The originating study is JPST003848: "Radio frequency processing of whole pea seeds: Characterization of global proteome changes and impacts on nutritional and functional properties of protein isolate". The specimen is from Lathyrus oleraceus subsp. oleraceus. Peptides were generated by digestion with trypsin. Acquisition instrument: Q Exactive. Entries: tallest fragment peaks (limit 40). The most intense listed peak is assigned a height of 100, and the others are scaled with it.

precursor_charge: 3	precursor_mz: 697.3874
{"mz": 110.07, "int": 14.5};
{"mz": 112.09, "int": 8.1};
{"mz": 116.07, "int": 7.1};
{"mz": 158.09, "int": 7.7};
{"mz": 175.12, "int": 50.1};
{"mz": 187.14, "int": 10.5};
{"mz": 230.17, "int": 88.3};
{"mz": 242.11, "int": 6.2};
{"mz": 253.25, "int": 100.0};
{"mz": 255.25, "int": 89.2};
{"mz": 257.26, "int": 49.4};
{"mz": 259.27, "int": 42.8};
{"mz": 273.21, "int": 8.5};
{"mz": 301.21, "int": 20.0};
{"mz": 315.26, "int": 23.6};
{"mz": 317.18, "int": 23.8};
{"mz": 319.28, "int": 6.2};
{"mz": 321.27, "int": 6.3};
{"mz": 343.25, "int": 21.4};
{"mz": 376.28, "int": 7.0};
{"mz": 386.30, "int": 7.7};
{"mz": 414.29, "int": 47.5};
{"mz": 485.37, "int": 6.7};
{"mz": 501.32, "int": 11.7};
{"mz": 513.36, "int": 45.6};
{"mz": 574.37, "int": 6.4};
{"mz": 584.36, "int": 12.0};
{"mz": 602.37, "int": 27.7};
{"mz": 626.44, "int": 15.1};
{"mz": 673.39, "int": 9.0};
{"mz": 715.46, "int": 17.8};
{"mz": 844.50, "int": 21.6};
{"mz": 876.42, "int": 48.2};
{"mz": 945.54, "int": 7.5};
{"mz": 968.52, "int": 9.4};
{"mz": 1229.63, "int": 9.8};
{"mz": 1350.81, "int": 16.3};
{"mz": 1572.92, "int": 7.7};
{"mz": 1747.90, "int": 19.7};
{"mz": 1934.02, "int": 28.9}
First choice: (tmt)-IASTLETLRPTTSWER (99%)
Modifications: a TMT 6/10/11-plex tag on the N-terminus
Elemental formula: C89[13C]4H153N24[15N]O29
Bond coverage: 9 of 15
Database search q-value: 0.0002
Species: Pisum sativum
Order not shown by the fragments: L8-R9, P10-E15
Identified fragments:
112.09 → imm. R-NH3
158.09 → y1-NH3
175.12 → y1
230.17 → tag ion
315.26 → a1
343.25 → b1
386.30 → a2
414.29 → b2
501.32 → b3
574.37 → a4
584.36 → b4-H2O
602.37 → b4
715.46 → b5
844.50 → b6
876.42 → y7
945.54 → b7
1229.63 → y10-NH3
1747.90 → y15